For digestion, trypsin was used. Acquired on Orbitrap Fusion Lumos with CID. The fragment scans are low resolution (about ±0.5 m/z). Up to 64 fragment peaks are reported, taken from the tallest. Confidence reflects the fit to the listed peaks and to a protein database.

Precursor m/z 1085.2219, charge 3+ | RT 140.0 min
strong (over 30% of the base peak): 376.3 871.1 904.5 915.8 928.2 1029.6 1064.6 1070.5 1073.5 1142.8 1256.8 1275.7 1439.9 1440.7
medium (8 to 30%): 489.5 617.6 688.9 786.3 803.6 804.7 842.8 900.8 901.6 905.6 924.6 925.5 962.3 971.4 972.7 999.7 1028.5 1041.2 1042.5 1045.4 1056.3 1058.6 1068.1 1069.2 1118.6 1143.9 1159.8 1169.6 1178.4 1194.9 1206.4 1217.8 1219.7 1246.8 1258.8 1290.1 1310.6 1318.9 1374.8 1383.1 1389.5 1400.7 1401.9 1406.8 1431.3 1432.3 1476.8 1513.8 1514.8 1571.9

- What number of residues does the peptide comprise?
  25 residues.

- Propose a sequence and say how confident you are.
  #1 [TMT6plex]-LMNQLAELNGSIGNYC[Carbamidomethyl]QDVTDAQIK[TMT6plex]	firm, 99%

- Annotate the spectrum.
    376.3 y1
  489.5 y2
  617.6 y3
  786.3 b13++
  803.6 y5
  842.8 y12++ or b14++
  871.1 y13++
  904.5 y6
  905.6 y6 isotope
  915.8 b15-H2O++
  924.6 b15++
  971.4 y15++
  999.7 y16++
  1029.6 b7
  1118.6 y8
  1142.8 b8
  1143.9 b8 isotope
  1246.8 y9
  1256.8 b9
  1383.1 b23++
  1400.7 b11
  1401.9 b11 isotope
  1406.8 y10
  1439.9 b24++
  1513.8 b12

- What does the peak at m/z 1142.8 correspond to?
  At m/z 1142.8: b8, corresponding to the first 8 residues (LMNQLAEL), charge 1+.

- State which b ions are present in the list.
  b7, b8, b9, b11, b12, b13, b15, b23 and b24.